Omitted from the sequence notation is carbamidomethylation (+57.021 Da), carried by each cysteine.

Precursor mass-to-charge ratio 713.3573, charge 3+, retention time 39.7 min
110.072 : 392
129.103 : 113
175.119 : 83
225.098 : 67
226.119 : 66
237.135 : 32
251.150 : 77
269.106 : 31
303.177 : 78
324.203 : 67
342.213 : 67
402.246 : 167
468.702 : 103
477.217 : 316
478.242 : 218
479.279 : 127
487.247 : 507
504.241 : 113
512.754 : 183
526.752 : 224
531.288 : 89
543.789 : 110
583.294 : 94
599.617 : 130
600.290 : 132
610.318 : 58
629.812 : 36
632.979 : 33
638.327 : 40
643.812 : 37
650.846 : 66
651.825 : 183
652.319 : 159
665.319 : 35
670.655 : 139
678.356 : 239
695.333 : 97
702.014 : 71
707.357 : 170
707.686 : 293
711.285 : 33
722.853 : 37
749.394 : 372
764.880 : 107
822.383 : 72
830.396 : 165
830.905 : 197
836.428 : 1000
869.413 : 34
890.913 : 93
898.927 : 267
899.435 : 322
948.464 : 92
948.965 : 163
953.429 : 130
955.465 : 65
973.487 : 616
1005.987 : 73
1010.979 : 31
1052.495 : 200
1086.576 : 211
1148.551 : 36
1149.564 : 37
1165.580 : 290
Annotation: 175.119 [y1], 303.177 [y3], 402.246 [y4], 531.288 [y5], 678.356 [y6], 749.394 [y7], 836.428 [y8], 973.487 [y9], 487.247 [y9 2+], 1086.576 [y10], 543.789 [y10 2+], 764.880 [y14 2+], 830.396 [y15 2+], 898.927 [y16 2+], 948.464 [y17 2+], 670.655 [y18 3+], 342.213 [b3], 479.279 [b4], 610.318 [b5], 953.429 [b8], 477.217 [b8 2+], 1052.495 [b9], 526.752 [b9 2+], 1165.580 [b10], 583.294 [b10 2+], 651.825 [b11 2+], 695.333 [b12 2+], 478.242 [y9-H2O 2+], 226.119 [b2-NH3], 324.203 [b3-H2O], 468.702 [b8-NH3 2+], 1148.551 [b10-NH3], 707.357 [parent-H2O 3+], 707.686 [parent-NH3 3+], 225.098 [int(HS)], 237.135 [int(VH)], 251.150 [int(LH)], 269.106 [int(HM)], 110.072 [immonium H], 830.905 [y15 2+ isotope], 899.435 [y16 2+ isotope], 948.965 [y17 2+ isotope], 1149.564 [b10-NH3 isotope]
Peptide call: KNVHMNDNVLHSAFEVGAR
Confidence in the match: 99%
Mods: none
Mass error: +0.6 ppm
Matched intensity: 84%
Bond coverage: 15 of 18
Protein: GDP-L-fucose synthase (GFUS, Q13630)
Position in protein: 89-107
Observed mass: 2137.050 Da

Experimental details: Sampled organism(s): Homo sapiens. Proteolytic enzyme: trypsin. Precursor fragmentation: HCD.